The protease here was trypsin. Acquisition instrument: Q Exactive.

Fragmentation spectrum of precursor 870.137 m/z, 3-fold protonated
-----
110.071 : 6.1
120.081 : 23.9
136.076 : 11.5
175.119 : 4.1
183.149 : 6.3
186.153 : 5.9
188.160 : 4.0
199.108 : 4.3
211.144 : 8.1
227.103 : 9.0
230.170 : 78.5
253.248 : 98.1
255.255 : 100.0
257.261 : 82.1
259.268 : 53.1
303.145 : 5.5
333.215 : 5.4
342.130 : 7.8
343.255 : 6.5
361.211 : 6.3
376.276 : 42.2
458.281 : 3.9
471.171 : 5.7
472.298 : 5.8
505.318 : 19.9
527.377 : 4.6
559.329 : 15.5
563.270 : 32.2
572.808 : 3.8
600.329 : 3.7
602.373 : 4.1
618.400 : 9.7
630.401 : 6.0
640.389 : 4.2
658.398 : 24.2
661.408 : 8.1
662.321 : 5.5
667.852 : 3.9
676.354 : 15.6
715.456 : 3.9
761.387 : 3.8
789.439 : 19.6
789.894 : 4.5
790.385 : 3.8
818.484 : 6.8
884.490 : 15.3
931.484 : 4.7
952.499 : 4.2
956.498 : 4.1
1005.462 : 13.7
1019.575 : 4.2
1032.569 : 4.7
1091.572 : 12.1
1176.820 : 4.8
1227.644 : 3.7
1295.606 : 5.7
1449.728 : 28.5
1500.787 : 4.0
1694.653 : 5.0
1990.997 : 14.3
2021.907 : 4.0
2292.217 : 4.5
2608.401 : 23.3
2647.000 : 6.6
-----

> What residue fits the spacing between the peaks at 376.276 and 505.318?
Spacing 129.042 -> glutamate (E), residue mass 129.043.

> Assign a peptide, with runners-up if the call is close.
[TMT6plex]-MSDLLYRPEDEVLAELEK[TMT6plex]
Confidence: near certain
Also possible: none found

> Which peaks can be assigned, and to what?
  136.076 imm. Y
  230.170 tag ion
  333.215 a1
  342.130 internal PED
  361.211 b1
  376.276 y1
  471.171 internal PEDE
  505.318 y2
  563.270 b3
  618.400 y3
  667.852 b9++
  676.354 b4
  789.439 b5
  789.894 b11++
  818.484 y5
  931.484 b14++
  952.499 b6
  1091.572 b7-NH3
  1449.728 b10
  1500.787 y11
  1990.997 b15
  2608.401 parent

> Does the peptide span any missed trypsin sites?
None.